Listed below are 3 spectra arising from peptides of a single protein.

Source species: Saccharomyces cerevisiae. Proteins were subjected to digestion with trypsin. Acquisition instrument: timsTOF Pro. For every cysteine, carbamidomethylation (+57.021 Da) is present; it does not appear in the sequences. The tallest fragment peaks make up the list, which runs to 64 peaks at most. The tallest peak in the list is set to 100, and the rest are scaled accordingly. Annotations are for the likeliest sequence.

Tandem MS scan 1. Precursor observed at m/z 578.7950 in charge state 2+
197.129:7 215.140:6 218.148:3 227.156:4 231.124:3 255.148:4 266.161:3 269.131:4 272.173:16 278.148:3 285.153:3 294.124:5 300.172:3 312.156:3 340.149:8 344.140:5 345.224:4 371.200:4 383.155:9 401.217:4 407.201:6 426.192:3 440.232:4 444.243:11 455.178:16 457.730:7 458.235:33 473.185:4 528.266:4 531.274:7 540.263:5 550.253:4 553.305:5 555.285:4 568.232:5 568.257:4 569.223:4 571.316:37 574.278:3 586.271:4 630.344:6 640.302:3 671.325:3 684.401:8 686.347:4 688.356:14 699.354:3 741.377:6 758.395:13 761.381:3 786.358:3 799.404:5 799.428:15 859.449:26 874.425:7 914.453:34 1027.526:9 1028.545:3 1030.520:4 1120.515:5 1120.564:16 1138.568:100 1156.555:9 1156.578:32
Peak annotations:
- 371.200: y3 +SHK
- 458.235: y4 +S
- 571.316: y5 +L
- 684.401: y6 +L
- 799.428: y7 +D
- 914.453: y8 +D
- 457.730: y8++
- 1027.526: y9 +I
- 473.185: b4
- 586.271: b5 +L
- 699.354: b6 +L
- 266.161: y2-H2O
- 553.305: y5-H2O
- 340.149: b3-H2O
- 455.178: b4-H2O
- 568.257: b5-H2O
- 215.140: a2
- 1156.578: p
Sequence: EIDDLLSSHK
Probability: 0.99

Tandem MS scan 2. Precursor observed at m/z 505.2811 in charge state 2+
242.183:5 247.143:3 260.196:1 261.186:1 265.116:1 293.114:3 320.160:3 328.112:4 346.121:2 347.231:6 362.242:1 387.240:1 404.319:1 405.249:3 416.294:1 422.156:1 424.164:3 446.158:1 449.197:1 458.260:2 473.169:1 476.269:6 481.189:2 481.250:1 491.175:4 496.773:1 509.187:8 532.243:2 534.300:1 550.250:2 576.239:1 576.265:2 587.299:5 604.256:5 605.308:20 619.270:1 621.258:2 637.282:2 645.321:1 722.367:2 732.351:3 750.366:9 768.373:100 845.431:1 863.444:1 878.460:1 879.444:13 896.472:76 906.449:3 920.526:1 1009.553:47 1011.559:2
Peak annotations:
- 260.196: y2 +IK
- 347.231: y3 +S
- 476.269: y4 +E
- 605.308: y5 +E
- 768.373: y6 +Y
- 896.472: y7 +K
- 242.183: b2 +IK
- 405.249: b3 +Y
- 534.300: b4 +E
- 750.366: b6 +ES
- 863.444: b7 +I
- 458.260: y4-H2O
- 587.299: y5-H2O
- 878.460: y7-H2O
- 879.444: y7-NH3
- 387.240: b3-H2O
- 645.321: b5-H2O
- 732.351: b6-H2O
- 845.431: b7-H2O
- 722.367: a6
- 496.773: p-NH3++
- 1009.553: p
- 265.116: internal-YE-CO
- 293.114: internal-YE
- 328.112: internal-EES-H2O
- 346.121: internal-EES
- 422.156: internal-YEE
- 509.187: internal-YEES
- 550.250: internal-KYEE
Sequence: IKYEESIK
Probability: 0.99

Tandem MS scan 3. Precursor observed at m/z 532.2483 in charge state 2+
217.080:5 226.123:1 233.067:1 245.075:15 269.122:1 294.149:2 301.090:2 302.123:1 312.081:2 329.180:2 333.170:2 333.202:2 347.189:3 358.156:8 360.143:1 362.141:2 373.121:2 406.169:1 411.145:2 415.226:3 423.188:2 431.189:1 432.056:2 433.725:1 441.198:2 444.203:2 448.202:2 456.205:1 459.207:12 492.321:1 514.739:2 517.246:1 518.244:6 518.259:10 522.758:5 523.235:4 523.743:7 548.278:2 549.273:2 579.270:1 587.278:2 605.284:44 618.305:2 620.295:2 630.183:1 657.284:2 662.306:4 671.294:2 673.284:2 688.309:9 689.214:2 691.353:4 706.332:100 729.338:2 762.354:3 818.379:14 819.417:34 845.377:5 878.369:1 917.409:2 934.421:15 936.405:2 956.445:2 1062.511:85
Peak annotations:
- 347.189: y3 +EAK
- 518.259: y5 +GN
- 605.284: y6 +S
- 706.332: y7 +T
- 819.417: y8 +I
- 245.075: b2 +DE
- 358.156: b3 +I
- 459.207: b4 +T
- 329.180: y3-H2O
- 444.203: y4-NH3
- 587.278: y6-H2O
- 688.309: y7-H2O
- 441.198: b4-H2O
- 217.080: a2
- 523.235: p-H2O++
- 523.743: p-NH3++
Sequence: DEITSGNEAK
Probability: 0.99

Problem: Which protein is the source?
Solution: Signal recognition particle receptor subunit alpha homolog (SRP101, P32916).

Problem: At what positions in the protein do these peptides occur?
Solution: IKYEESIK (157-164), EIDDLLSSHK (265-274), DEITSGNEAK (275-284).

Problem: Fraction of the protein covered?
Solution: They cover 5% of the protein, 28 of its 621 residues.